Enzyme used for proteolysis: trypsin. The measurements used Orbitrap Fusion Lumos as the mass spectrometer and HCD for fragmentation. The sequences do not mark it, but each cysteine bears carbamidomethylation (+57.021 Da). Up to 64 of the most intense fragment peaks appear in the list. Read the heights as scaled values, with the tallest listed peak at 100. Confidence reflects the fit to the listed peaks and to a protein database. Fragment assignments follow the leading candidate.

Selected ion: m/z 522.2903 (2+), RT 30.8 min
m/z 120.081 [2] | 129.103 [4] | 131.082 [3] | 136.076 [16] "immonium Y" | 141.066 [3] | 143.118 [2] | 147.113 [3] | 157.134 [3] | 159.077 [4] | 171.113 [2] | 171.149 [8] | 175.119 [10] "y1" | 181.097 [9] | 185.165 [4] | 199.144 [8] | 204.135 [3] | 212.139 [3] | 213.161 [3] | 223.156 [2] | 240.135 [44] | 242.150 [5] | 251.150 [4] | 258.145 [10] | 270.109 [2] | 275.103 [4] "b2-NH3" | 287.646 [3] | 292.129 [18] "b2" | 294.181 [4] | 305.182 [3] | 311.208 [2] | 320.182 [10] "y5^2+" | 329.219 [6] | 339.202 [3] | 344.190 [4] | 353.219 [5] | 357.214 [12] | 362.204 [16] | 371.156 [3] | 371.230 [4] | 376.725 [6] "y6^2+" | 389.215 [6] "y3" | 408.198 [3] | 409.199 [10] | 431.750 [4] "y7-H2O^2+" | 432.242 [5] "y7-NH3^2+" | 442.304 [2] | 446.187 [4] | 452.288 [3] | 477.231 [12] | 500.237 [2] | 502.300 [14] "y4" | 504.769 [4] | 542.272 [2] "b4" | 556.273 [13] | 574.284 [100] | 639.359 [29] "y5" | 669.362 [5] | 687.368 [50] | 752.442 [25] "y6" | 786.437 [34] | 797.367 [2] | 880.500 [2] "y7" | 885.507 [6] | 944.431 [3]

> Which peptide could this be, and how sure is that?
YQIHIVDR
Probability correct: 90%
Alternatives: nothing close

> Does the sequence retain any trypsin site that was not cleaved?
Count: 0.

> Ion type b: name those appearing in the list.
b2 and b4.